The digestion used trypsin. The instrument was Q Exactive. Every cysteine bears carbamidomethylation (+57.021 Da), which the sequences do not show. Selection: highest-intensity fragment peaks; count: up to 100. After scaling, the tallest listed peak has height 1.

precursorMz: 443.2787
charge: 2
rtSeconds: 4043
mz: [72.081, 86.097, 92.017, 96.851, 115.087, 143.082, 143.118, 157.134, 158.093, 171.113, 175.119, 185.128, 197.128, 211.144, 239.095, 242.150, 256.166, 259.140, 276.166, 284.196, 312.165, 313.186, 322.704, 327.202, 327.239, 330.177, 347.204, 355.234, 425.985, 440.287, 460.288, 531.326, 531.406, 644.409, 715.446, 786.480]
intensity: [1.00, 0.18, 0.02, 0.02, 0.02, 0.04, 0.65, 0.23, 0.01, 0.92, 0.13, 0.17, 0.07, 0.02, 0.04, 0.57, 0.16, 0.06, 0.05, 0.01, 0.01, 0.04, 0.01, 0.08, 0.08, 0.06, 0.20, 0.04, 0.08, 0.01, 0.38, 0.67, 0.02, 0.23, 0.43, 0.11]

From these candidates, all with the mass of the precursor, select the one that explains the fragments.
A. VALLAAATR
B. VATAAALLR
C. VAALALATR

Choice C, VAALALATR. Matches among the b and y ions: 7 for A, 4 for B and 11 for C.

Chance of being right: 0.99
Fragment matches:
ion	m/z
y1	175.119
y2	276.166
y3	347.204
y4	460.288
y5	531.326
y6	644.409
y7	715.446
y8	786.480
b2	171.113
b3	242.150
b4	355.234
y1-NH3	158.093
y2-NH3	259.140
y3-NH3	330.177
a2	143.118
a4	327.239
int AA-CO	115.087
int AA	143.082
int AL-CO	157.134
int AL	185.128
int AAL	256.166
int AALA	327.202
immonium V	72.081
immonium L/I	86.097